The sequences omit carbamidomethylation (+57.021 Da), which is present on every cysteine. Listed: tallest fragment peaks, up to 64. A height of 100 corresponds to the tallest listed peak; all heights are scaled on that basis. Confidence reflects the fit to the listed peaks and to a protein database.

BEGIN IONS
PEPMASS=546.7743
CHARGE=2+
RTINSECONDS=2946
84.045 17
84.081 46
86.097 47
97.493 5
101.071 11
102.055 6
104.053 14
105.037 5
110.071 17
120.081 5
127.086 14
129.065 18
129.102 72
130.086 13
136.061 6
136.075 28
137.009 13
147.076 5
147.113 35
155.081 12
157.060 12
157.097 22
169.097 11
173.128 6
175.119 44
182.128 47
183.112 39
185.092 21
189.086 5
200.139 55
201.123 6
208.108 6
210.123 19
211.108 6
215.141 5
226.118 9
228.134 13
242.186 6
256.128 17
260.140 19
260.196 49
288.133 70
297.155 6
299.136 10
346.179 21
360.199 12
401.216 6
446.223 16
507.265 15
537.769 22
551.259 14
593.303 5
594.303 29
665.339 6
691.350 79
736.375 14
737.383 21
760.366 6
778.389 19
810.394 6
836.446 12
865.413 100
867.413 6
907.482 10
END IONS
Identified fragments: 175.119 [y1 +R], 360.199 [y3 +AN], 507.265 [y4 +F], 594.303 [y5 +S], 691.350 [y6 +P], 346.179 [y6++], 778.389 [y7 +S], 865.413 [y8 +S], 228.134 [b2 +QV], 760.366 [y7-H2O], 210.123 [b2-H2O], 211.108 [b2-NH3], 297.155 [b3-H2O], 101.071 [a1], 200.139 [a2], 537.769 [prec-H2O++], 84.045 [immonium Q-NH3], 120.081 [immonium F]
ID: QVSSPSFANR
Estimated confidence: secure, 99%
Also possible: n/a
Chemical formula: C46H73N15O16
Precursor error: -1.8 ppm
Explained intensity: 37%
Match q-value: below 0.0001
Observed mass: 1091.534 Da

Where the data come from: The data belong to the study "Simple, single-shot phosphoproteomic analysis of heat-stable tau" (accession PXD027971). Organisms in this study: Macaca mulatta and Rattus norvegicus. Sample details: material: dorsolateral prefrontal cortex; time: 25.3 years of age; age group: aged; extract: heat-stable fraction, total lysate (unenriched). Protease: trypsin. These spectra were measured on Q Exactive.